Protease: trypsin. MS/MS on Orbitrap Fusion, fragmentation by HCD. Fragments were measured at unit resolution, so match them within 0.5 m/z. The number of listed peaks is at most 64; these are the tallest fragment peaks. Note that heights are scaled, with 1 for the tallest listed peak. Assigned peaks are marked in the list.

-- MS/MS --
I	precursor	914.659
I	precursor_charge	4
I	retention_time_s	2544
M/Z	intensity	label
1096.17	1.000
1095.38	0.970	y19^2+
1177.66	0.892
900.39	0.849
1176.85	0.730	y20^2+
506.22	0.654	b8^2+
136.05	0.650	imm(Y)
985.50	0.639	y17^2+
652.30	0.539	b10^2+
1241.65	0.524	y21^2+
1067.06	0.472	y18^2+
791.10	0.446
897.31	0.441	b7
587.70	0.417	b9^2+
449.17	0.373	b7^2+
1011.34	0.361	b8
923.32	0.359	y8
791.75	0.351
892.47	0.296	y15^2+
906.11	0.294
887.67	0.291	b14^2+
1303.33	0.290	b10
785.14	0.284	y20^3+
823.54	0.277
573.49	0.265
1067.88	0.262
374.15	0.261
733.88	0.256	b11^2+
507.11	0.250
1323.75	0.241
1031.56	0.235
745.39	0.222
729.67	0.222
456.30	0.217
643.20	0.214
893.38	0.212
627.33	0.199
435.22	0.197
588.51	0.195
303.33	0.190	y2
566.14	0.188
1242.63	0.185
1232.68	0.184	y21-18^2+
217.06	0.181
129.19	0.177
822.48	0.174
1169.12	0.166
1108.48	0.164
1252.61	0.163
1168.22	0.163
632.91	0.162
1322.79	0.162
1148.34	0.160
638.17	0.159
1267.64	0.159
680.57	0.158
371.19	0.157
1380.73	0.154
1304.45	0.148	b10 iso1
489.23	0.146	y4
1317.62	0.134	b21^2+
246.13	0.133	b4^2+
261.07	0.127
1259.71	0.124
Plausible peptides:
* HTHDDYQNYEYGYSVSDRQQFVGEFTGERK [very strong, 99%]
Explained intensity: 48%
Bonds covered: 14 of 29
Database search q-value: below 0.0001
Observed mass: 3654.607 Da
Residues whose order the peaks leave open: H1-D4, D5-Q7, S16-F21, G23-T26, G27-E28, R29-K30